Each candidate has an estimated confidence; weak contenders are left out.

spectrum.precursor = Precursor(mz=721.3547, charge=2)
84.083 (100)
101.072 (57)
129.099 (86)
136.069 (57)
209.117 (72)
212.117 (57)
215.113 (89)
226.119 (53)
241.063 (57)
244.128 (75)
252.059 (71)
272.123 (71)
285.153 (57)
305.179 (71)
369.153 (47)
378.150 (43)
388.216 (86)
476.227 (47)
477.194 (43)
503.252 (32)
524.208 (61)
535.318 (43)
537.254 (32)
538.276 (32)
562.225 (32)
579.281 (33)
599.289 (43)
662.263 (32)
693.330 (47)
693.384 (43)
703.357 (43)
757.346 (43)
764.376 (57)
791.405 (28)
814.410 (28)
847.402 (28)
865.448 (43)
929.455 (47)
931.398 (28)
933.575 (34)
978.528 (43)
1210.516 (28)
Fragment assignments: y3 +TGK 305.179 | y5 +FM[Oxidation] 599.289 | y7 +GT 757.346 | y9 +TA 929.455 | b3 +DGV 272.123 | y4-CH4SO 388.216 | y10-CH4SO 978.528 | a3 244.128 | Imm-Q 101.072
Rank 1: DGVQLTAGTFM[Oxidation]TGK
Confidence: probable
Formula: C61H100N16O22S; Protein: PTS system glucose-specific EIICBA component (ptsG, P20166); Residues the ladder does not order: D1-V3, Q4-L5, T6-A7, G8-T9, F10-M11, T12-K14

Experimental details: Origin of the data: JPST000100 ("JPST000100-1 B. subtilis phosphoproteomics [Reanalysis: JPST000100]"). The biological material was derived from Bacillus subtilis. Conditions of this sample: extract: phosphopeptide enrichment. Proteins were proteolysed with trypsin. Instrument used: TripleTOF 5600.